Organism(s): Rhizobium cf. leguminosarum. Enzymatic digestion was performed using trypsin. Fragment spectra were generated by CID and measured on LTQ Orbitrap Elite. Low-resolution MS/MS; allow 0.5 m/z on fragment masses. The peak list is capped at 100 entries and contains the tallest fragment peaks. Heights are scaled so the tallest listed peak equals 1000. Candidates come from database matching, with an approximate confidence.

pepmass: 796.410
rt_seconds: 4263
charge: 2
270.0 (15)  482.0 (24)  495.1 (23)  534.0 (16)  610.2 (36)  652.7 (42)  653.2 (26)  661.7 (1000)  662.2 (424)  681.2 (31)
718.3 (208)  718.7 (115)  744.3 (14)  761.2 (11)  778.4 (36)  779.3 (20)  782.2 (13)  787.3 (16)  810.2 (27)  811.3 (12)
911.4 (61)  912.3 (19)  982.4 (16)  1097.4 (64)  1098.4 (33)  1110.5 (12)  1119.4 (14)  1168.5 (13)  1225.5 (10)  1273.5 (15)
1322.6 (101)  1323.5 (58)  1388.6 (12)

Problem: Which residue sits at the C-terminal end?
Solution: Residue: lysine (K).

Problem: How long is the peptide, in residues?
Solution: Length: 15 residues.

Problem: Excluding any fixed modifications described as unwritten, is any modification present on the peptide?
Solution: No, none.

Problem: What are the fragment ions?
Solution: 482.0 = y4 | 610.2 = y5 | 810.2 = y7 | 911.4 = y8 | 1097.4 = y9 | 1322.6 = y12 | 661.7 = y12++ | 718.3 = y13++ | 495.1 = b6 | 681.2 = b7 | 982.4 = b10 | 1110.5 = b11 | 1273.5 = b12 | 1388.6 = b13 | 652.7 = y12-H2O++ | 811.3 = y7 M+1 | 912.3 = y8 M+1 | 1098.4 = y9 M+1 | 1323.5 = y12 M+1

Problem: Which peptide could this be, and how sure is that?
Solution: {"GVLPGAWTTVQYDGK": "very high"}